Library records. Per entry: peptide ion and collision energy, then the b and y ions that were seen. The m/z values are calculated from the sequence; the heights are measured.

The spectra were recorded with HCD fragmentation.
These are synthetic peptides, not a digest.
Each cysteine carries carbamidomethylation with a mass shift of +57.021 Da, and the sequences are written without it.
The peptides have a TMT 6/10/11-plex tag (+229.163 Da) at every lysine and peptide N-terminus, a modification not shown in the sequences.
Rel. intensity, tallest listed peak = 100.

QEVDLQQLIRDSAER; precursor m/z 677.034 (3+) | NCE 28
175.119[81%] = y1
304.162[2%] = y2
358.229[15%] = b1
367.183[2%] = y6++
375.199[2%] = y3
423.725[2%] = y7++
462.231[53%] = y4
480.267[3%] = y8++
487.271[14%] = b2
544.296[3%] = y9++
577.258[8%] = y5
586.340[8%] = b3
608.326[2%] = y10++
664.868[100%] = y11++
701.367[78%] = b4
722.381[2%] = y12++
726.922[4%] = b10++
771.915[8%] = y13++
784.436[25%] = b11++
814.451[9%] = b5
827.952[2%] = b12++
836.437[4%] = y14++
863.470[3%] = b13++
927.992[22%] = b14++
942.509[9%] = b6
1070.568[6%] = b7

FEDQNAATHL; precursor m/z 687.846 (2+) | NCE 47
269.161[56%] = y2
370.208[5%] = y3
377.239[42%] = b1
506.281[38%] = b2
621.308[100%] = b3
622.299[20%] = b9++
749.367[52%] = b4
863.410[48%] = b5
934.447[18%] = b6
1005.484[5%] = b7

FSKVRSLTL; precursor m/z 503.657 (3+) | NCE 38
132.102[52%] = y1
233.150[88%] = y2
377.239[32%] = b1
411.268[100%] = b3++
460.802[85%] = b4++
464.271[5%] = b2
523.350[8%] = y7++
538.853[10%] = b5++
566.866[35%] = y8++
582.369[8%] = b6++
589.367[18%] = y5
638.911[5%] = b7++
688.435[5%] = y6
689.435[8%] = b8++

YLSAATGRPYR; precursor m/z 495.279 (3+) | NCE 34
175.119[91%] = y1
218.121[8%] = y3++
324.682[8%] = y5++
338.182[7%] = y2
375.206[12%] = y6++
393.234[43%] = b1
410.725[5%] = y7++
435.235[100%] = y3
446.243[8%] = y8++
489.759[30%] = y9++
506.318[37%] = b2
525.301[51%] = b8++
546.301[55%] = y10++
573.827[7%] = b9++
593.350[71%] = b3
648.358[8%] = y5
655.359[63%] = b10++
735.424[64%] = b5
749.405[8%] = y6
820.442[7%] = y7
836.472[8%] = b6
978.512[7%] = y9

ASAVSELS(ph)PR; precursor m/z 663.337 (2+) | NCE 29
175.119[15%] = y1
272.172[100%] = y2
301.207[9%] = b1
388.239[5%] = b2
439.170[2%] = y3
459.276[8%] = b3
552.254[2%] = y4
558.345[13%] = b4
645.377[8%] = b5
774.419[17%] = b6
887.504[3%] = b7

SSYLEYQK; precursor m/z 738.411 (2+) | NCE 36
317.202[41%] = b1
376.276[63%] = y1
404.234[40%] = b2
504.334[46%] = y2
567.298[62%] = b3
667.398[72%] = y3
680.382[53%] = b4
796.440[47%] = y4
809.424[100%] = b5
909.524[32%] = y5
972.488[35%] = b6
1072.588[21%] = y6
1100.546[27%] = b7
1159.620[26%] = y7

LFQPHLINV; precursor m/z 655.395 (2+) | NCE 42
232.129[4%] = y2
343.254[18%] = b1
426.750[32%] = b5++
483.292[3%] = b6++
490.323[39%] = b2
618.381[100%] = b3
715.434[3%] = b4
852.493[4%] = b5